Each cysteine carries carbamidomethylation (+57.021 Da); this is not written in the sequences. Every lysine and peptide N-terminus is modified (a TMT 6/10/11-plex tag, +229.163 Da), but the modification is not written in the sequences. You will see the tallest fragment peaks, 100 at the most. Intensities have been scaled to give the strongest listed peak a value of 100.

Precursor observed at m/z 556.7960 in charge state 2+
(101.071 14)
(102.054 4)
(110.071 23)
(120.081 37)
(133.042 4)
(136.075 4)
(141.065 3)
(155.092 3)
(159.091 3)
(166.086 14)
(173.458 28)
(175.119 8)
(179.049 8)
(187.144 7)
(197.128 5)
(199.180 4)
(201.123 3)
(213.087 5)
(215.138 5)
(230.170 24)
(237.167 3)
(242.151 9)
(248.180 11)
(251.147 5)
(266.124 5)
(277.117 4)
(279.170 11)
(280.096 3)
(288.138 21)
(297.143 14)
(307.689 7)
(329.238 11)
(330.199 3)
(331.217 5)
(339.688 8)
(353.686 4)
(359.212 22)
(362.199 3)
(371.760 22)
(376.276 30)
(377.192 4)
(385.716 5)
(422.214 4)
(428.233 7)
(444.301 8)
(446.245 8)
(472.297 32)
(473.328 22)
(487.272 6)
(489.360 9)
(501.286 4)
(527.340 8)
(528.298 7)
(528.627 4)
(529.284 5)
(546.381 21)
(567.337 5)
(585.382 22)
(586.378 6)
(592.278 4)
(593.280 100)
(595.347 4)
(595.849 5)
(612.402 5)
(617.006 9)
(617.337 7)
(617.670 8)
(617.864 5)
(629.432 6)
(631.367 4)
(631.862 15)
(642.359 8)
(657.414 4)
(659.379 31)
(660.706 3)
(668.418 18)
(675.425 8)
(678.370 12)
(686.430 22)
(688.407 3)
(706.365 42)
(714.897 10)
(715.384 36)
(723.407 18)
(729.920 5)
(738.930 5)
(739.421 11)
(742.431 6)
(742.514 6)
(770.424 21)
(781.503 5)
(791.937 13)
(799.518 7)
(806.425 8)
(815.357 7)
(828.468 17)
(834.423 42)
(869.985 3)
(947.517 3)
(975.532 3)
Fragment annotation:
y1	166.086
y2	279.170
b1	359.212
b2	446.245
b3	593.280
b4	706.365
b5	834.423
b2-H2O	428.233
b3-CH4SO	529.284
b5-CH4SO	770.424
a1	331.217
a4	678.370
a5	806.425
immonium Q	101.071
immonium E	102.054
immonium F	120.081
cleaved tag	230.170
Best match: ESM(ox)IQLF - 99%
Calculated mass: 1111.5786 Da | Error: -1.1 ppm | Measured neutral mass: 1111.577 Da

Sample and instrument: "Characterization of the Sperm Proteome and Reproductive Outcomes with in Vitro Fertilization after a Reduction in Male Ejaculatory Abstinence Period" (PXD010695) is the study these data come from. The sample derives from Homo sapiens. Digestion: trypsin. Acquisition: HCD on Orbitrap Fusion.